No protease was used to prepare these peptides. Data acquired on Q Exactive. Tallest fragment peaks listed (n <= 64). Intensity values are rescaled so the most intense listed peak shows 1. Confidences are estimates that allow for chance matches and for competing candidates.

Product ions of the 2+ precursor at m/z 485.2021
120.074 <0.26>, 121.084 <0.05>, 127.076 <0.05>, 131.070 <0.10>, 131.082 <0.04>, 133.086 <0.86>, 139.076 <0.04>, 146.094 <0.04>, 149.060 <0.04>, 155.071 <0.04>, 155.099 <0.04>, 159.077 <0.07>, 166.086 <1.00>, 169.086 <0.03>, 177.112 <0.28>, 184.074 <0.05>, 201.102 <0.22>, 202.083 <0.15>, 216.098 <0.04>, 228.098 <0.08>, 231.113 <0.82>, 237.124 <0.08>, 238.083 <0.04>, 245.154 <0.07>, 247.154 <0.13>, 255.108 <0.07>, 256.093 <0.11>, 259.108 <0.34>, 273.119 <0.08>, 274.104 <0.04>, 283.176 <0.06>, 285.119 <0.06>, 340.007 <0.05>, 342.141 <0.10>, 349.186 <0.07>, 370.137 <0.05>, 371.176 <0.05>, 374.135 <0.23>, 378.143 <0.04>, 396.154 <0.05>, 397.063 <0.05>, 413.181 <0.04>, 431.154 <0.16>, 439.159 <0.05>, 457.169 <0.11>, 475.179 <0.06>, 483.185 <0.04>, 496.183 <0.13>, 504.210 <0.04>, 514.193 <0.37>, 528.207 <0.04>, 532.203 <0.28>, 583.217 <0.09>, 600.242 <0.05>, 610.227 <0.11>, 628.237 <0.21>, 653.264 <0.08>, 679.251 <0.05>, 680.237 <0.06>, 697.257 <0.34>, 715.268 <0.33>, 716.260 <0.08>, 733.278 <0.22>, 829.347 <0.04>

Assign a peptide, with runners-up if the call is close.
[-17.0265]-QFDGTNSAF
Chance of being right: 99%

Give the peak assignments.
int(GT-CO) at 131.082 | int(GT) at 159.077 | y_1 at 166.086 | int(NS-H2O) at 184.074 | int(NS) at 202.083 | int(TN) at 216.098 | a_2 at 231.113 | y_2 at 237.124 | int(GTN-H2O) at 255.108 | int(DGT-H2O) at 256.093 | b_2 at 259.108 | int(GTN) at 273.119 | int(DGT) at 274.104 | b_3 at 374.135 | b_4 at 431.154 | a_5 at 504.210 | b_5-H2O at 514.193 | b_5 at 532.203 | b_6-H2O at 628.237 | b_7-H2O at 715.268 | b_7 at 733.278

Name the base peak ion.
That peak, m/z 166.086, is y_1: the last residue (F), charge 1+.